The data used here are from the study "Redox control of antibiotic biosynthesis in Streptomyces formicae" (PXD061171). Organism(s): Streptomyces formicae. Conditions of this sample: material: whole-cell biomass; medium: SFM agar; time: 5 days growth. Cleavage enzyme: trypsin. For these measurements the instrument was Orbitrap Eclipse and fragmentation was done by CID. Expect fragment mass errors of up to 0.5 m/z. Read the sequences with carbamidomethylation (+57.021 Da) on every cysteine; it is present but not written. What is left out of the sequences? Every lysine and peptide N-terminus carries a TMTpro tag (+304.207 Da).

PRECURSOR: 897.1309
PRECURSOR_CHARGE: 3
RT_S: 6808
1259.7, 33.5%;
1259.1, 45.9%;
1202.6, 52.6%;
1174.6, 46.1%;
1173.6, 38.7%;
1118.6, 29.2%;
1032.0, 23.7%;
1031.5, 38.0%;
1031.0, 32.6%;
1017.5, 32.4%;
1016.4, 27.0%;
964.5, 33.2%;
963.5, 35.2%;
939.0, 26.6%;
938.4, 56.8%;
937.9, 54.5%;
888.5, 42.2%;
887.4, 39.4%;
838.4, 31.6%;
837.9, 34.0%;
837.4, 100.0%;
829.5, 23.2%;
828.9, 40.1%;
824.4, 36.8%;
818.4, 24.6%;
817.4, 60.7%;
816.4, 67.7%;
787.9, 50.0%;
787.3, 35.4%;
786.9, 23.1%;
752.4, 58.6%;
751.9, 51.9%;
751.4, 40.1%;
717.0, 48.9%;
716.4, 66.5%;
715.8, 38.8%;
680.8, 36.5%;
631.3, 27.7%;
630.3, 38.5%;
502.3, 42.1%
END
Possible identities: {"VDDLDTPIWAAATEAWQDVIR": "tentative", "VDDLDTPIWAAATEAWQDVLR": "tentative"}
The I/L forms fit the peaks equally well.
Matched peaks, taking the likeliest candidate: y4 502.3; y5 630.3; b10^2 715.8; b11^2 751.9; b12^2 787.3; y6 816.4; b13^2 837.4; y7 887.4; b15^2 937.9; b6 963.5; y8 1016.4; b16^2 1031.0; b8 1173.6; y11 1259.7